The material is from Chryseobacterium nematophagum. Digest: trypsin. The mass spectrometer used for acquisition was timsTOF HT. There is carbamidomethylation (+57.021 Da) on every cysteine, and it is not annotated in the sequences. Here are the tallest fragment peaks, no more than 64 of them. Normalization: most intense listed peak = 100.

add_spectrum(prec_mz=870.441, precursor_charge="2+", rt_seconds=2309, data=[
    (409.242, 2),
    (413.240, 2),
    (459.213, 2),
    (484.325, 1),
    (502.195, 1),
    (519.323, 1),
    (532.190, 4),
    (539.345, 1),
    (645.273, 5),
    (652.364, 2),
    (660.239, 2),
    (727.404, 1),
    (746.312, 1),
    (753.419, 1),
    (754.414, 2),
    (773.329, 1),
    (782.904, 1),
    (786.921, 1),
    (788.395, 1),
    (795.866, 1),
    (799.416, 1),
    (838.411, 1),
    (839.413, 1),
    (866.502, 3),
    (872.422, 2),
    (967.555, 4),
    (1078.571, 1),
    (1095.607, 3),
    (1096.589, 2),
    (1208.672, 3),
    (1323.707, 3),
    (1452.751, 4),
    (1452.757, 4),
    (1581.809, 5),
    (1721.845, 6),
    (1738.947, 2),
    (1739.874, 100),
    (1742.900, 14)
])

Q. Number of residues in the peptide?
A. A total of 15 residues.

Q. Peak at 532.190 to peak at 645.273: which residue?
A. A difference of 113.083 is observed; it matches leucine or isoleucine (L/I), residue mass 113.084.

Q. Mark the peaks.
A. y3 +YVK = 409.24 | y5 +DK = 652.36 | y6 +T = 753.42 | y7 +L = 866.50 | y8 +T = 967.56 | y9 +Q = 1095.61 | y10 +I = 1208.67 | y11 +D = 1323.71 | y12 +E = 1452.76 | y13 +E = 1581.81 | b5 = 532.19 | b6 +I = 645.27 | b7 +Q = 773.33 | y9-NH3 = 1078.57 | y13-NH3²⁺ = 782.90 | b14-H2O²⁺ = 788.40 | precursor = 1739.87

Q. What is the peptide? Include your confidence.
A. GTEEDIQTLTDKYVK (very high)

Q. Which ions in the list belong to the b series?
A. b5, b6 and b7.